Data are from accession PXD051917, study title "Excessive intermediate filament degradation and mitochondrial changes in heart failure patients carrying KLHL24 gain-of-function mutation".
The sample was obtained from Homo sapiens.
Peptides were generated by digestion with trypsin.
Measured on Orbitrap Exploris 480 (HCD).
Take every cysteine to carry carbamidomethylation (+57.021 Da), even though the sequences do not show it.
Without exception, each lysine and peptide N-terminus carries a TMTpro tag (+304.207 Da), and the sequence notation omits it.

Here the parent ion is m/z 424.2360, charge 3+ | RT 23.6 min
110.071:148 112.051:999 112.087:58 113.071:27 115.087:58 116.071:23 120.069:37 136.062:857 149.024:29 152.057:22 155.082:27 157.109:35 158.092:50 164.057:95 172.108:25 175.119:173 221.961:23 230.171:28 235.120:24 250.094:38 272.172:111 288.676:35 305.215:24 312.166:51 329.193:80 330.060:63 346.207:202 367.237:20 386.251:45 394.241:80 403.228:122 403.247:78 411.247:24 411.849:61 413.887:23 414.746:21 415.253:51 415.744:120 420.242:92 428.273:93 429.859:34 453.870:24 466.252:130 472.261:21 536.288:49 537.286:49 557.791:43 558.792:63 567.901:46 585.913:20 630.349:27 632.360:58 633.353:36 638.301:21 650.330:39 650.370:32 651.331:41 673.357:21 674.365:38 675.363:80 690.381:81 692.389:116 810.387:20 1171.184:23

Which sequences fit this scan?
RTAGDHPGR - confident, 98%

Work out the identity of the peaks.
* 110.071 = imm(H)
* 112.087 = imm(R-NH3)
* 157.109 = y1-H2O
* 158.092 = y1-NH3
* 175.119 = y1
* 305.215 = whole tag
* 312.166 = y3-NH3
* 329.193 = y3
* 403.228 = b5²⁺
* 466.252 = y4
* 638.301 = y6
* 810.387 = y8

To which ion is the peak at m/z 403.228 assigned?
What appears at m/z 403.228 is b5²⁺, namely the first 5 residues (RTAGD), charge 2+.

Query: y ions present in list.
y1, y3, y4, y6 and y8.

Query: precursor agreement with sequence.
m/z (calc) = 424.2360; error = -0.1 ppm.